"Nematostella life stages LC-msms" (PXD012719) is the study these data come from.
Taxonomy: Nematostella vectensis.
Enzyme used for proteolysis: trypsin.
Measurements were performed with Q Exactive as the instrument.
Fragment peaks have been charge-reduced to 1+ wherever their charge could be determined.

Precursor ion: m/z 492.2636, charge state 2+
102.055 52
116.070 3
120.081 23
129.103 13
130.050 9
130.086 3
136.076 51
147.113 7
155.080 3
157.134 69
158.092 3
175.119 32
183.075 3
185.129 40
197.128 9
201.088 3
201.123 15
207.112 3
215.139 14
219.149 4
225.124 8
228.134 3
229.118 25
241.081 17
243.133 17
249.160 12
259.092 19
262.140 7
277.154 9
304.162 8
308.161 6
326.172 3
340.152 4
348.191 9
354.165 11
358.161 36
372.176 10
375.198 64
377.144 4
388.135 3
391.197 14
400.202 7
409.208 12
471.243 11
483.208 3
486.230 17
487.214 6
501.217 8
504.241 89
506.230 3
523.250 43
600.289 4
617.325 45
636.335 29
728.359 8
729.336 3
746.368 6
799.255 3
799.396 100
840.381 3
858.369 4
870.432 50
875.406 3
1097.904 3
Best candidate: LAYLNFDK
Conf.: almost certain
Modifications: none | Monoisotopic mass: 982.5124 Da | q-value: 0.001 | Species: Nematostella vectensis | Peptide ends: one end was not made by the enzyme | Stretches of unproven order: none
Peak identities: imm(F) 120.081, y1-H2O 129.103, y1-NH3 130.086, imm(Y) 136.076, y1 147.113, a2 157.134, b2 185.129, int(LN) 228.134, int(YL-CO) 249.160, y2 262.140, int(YL) 277.154, b3 348.191, int(NFD) 377.144, y3-H2O 391.197, y6(2+) 400.202, y3 409.208, y4 523.250, y5 636.335, y6 799.396, y7 870.432